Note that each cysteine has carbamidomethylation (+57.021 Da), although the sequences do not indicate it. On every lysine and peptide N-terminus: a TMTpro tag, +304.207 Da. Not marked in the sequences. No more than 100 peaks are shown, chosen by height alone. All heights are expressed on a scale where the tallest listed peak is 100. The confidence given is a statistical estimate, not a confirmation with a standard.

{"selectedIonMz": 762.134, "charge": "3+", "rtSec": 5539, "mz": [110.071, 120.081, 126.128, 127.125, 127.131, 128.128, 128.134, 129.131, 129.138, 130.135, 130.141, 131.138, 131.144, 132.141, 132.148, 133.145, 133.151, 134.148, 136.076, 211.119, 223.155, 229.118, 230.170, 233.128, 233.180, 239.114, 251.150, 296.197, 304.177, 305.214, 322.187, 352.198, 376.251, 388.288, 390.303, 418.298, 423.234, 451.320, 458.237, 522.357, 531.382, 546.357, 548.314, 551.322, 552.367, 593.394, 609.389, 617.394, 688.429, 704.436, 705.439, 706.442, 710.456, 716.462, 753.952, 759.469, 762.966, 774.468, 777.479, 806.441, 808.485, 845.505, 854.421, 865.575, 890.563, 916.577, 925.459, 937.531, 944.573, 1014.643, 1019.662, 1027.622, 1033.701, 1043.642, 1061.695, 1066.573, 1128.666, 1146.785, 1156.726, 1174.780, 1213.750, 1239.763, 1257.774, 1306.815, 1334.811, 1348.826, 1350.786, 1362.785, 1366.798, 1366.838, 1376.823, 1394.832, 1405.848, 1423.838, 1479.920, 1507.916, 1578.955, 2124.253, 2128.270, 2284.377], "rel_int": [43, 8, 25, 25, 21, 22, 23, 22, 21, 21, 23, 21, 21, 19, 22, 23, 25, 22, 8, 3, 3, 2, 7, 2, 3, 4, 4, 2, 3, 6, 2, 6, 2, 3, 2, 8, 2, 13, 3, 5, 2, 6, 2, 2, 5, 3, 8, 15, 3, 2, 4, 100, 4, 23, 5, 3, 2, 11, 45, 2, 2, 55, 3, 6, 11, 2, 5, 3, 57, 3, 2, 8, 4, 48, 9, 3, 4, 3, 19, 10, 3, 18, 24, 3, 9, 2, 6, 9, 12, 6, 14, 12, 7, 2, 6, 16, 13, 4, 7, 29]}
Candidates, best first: {"LQAVEVVITHLAPGTK": 0.99}
Modifications: only the fixed ones
Molecular formula: C92[13C]14H180N22[15N]4O28
Theoretical neutral mass: 2283.3811 Da
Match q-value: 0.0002
Organism: Rattus norvegicus
Precursor neutral mass: 2283.380 Da
Stretches of unproven order: none
Assigned peaks: y1 (451.320), y2 (552.367), y3 (609.389), y4 (706.442), y5 (777.479), y6 (890.563), y7 (1027.622), y8 (1128.666), b1 (418.298), b2 (546.357), b3 (617.394), b4 (716.462), b5 (845.505), b6 (944.573), b7 (1043.642), b8 (1156.726), b9 (1257.774), b10 (1394.832), b11 (1507.916), b12 (1578.955), y4-H2O (688.429), y5-H2O (759.469), b9-H2O (1239.763), b10-H2O (1376.823), a1 (390.303), a6 (916.577), a10 (1366.838), a11 (1479.920), precursor (2284.377), internal TH-CO (211.119), internal HL-CO (223.155), internal VE (229.118), internal TH (239.114), internal HL (251.150), internal HLA (322.187), internal ITH (352.198), internal THLA (423.234), Imm-H (110.071), tag ion (305.214), reporter (126.128), reporter (127.125), reporter (127.131), reporter (128.128), reporter (128.134), reporter (129.131), reporter (129.138), reporter (130.135), reporter (130.141), reporter (131.138), reporter (131.144), reporter (132.141), reporter (132.148), reporter (133.145), reporter (133.151), reporter (134.148)

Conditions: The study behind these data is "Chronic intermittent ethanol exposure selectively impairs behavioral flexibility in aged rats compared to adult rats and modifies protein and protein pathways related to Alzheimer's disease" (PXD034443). Sample origin: Rattus norvegicus. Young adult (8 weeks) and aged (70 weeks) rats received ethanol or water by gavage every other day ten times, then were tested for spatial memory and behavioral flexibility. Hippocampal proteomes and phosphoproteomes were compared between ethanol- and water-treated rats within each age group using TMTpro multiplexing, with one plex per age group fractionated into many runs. Conditions of this sample: material: hippocampus; time: young adult (8 weeks old at start); tmt mix: ethanol gavage and water gavage rats; fraction: 21. For digestion, trypsin was used. Measured on Q Exactive HF.